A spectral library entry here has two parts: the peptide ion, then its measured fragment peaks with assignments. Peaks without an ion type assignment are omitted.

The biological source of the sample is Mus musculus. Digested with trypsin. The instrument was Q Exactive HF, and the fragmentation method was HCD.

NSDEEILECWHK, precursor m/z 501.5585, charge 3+
147.11 | 100 y1;
129.10 | 90 y1-18;
110.07 | 86 H immonium;
702.30 | 73 y5;
815.39 | 66 y6;
130.09 | 47 y1-17;
102.06 | 44 E immonium;
573.27 | 40 y4;
284.17 | 28 y2;
408.20 | 24 y6(2+);
928.47 | 21 y7;
374.12 | 21 internal DEE;
684.29 | 21 y5-18;
174.09 | 21 a2;
202.08 | 20 b2;
470.25 | 17 y3
Confidence: high, 99%

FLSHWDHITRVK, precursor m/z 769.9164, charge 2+
639.84 | 100 y10(2+);
753.48 | 86 y6;
1054.58 | 84 y8;
110.07 | 79 H immonium;
868.50 | 66 y7;
760.91 | 65 parent-18(2+);
596.33 | 63 y9(2+);
696.87 | 44 b11(2+);
647.33 | 41 b10(2+);
786.36 | 38 b6;
120.08 | 34 F immonium;
129.10 | 29 y1-18;
147.11 | 29 y1;
503.33 | 27 y4;
233.17 | 27 a2;
1278.68 | 24 y10;
225.10 | 23 internal SH;
485.25 | 23 b4;
616.41 | 22 y5;
696.39 | 22 y11(2+);
457.26 | 22 a4;
671.33 | 20 b5;
851.48 | 17 y7-17;
130.09 | 17 y1-17
Confidence: high, 99%